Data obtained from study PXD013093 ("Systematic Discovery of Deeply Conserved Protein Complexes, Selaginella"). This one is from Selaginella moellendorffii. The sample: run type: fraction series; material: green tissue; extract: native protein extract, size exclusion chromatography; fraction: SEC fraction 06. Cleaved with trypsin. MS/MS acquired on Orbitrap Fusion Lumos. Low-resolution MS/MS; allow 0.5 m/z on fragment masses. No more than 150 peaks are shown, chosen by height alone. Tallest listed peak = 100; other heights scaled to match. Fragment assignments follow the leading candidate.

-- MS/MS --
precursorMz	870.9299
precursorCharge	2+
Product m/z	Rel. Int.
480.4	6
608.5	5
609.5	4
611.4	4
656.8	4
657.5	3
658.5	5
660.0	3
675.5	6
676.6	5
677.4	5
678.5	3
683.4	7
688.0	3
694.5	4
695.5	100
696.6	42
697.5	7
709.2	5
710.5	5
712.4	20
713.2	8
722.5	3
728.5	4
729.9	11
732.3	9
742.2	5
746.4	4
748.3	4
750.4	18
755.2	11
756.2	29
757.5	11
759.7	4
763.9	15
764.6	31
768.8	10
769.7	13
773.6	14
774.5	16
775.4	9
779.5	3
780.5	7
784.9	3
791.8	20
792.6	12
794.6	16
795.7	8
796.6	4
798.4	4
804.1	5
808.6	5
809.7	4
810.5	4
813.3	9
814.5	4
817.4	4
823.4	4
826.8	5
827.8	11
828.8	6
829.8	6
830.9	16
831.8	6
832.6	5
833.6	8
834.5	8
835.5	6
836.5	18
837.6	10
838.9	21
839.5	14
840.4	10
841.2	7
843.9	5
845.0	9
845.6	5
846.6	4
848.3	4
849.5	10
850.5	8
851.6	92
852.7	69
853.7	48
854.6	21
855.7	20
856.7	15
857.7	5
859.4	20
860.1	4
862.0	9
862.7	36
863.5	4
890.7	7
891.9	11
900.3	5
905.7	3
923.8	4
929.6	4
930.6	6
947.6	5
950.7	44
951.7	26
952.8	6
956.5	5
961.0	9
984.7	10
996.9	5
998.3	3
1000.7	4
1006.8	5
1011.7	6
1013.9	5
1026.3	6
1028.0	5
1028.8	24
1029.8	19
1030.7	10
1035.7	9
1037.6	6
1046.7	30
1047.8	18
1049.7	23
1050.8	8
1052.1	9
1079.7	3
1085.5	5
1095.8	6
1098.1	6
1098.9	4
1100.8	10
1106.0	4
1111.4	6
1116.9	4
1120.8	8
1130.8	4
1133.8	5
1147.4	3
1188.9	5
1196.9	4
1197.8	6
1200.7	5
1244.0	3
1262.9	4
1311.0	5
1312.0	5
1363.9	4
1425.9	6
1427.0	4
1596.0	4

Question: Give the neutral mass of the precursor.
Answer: That works out to 1739.845 Da: (m/z − 1.00728) × 2.

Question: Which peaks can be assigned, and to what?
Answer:
- y4, 480.4
- y5, 608.5
- b6-NH3, 675.5
- y6, 695.5
- y6 M+1, 696.6
- b7-NH3, 774.5
- b7-NH3 M+1, 775.4
- y7, 794.6
- y7 M+1, 795.7
- y8-H2O, 833.6
- y8-NH3, 834.5
- y8, 851.6
- prec-H2O++, 862.0
- b8, 890.7
- b9-H2O, 929.6
- b9-NH3, 930.6
- b9, 947.6
- y9, 950.7
- y9 M+1, 951.7
- b10-H2O, 1028.8
- b10-H2O M+1, 1029.8
- b10, 1046.7
- b10 M+1, 1047.8
- y10, 1049.7
- y10 M+1, 1050.8
- b11, 1133.8
- y13, 1425.9
- y13 M+1, 1427.0

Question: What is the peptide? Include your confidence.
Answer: TLTDNM[Oxidation]VVGVSQGFEK (99%)

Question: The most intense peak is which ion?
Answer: m/z 695.5 is due to y6, that is, the last 6 residues (SQGFEK), charge 1+.

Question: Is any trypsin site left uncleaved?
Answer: No missed cleavages.

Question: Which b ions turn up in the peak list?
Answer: b8, b9, b10 and b11.